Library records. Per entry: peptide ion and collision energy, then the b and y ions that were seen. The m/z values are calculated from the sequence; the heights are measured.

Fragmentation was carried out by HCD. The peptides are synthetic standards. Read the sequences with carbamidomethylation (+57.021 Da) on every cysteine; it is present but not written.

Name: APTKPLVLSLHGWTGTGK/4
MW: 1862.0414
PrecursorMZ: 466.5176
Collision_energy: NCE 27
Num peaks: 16
147.113 174 y1
169.097 115 b2
204.134 119 y2
354.226 65 b7^2+
386.208 91 y11^3+
422.209 168 y8^2+
522.267 480 y10^2+
565.658 129 y16^3+
578.809 999 y11^2+
598.009 651 y17^3+
608.377 113 b6
628.343 281 y12^2+
706.352 258 y7
733.412 739 y14^2+
797.459 156 y15^2+
843.411 159 y8

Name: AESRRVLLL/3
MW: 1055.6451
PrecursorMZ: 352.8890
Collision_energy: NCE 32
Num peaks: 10
132.102 502 y1
201.087 87 b2
245.186 50 y2
300.664 999 b5^2+
350.198 596 b6^2+
406.741 874 b7^2+
428.790 167 y7^2+
463.283 78 b8^2+
493.311 84 y8^2+
812.474 148 b7

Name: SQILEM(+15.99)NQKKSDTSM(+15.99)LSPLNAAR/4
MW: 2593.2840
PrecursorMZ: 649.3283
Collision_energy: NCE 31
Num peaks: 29
175.119 53 y1
216.098 521 b2
246.156 11 y2
317.193 14 y3
321.190 165 y6^2+
329.182 121 b3
364.706 21 y7^2+
431.236 144 y4
442.266 19 b4
544.320 80 y5
571.309 10 b5
641.373 999 y6
646.319 10 y12^2+
651.980 9 b17^3+
675.335 16 y18^3+
684.331 10 b18^3+
718.344 35 b6
718.349 35 y19^3+
728.405 181 y7
753.883 21 y14^2+
756.044 33 y20^3+
760.375 9 b13^2+
793.738 78 y21^3+
803.891 19 b14^2+
836.425 22 y22^3+
841.489 75 y8
877.408 44 b15^2+
938.981 10 y17^2+
977.466 17 b17^2+

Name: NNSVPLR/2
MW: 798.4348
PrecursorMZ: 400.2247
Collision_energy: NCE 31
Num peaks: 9
175.119 211 y1
229.093 116 b2
242.666 3 y4^2+
288.203 39 y2
316.125 29 b3
385.256 999 y3
484.324 241 y4
571.356 414 y5
685.399 66 y6

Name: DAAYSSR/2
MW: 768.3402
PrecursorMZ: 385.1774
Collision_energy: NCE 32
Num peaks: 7
175.119 913 y1
187.071 784 b2
258.108 74 b3
262.151 97 y2
349.183 569 y3
512.246 915 y4
583.283 999 y5

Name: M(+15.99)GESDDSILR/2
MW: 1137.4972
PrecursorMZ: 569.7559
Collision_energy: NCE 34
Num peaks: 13
175.119 325 y1
205.064 389 b2
288.203 184 y2
334.107 248 b3
401.287 93 y3
421.139 10 b4
488.319 573 y4
536.166 6 b5
603.346 456 y5
718.373 296 y6
805.405 999 y7
934.448 232 y8
991.469 363 y9

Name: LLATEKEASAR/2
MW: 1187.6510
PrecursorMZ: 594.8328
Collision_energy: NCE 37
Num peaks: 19
175.119 213 y1
227.175 573 b2
246.156 38 y2
298.213 104 b3
331.185 116 y6^2+
333.188 86 y3
395.706 51 y7^2+
399.260 20 b4
404.225 335 y4
446.230 252 y8^2+
481.749 350 y9^2+
533.268 492 y5
538.291 250 y10^2+
661.363 561 y6
785.440 14 b7
790.405 421 y7
891.453 549 y8
962.490 999 y9
1075.574 80 y10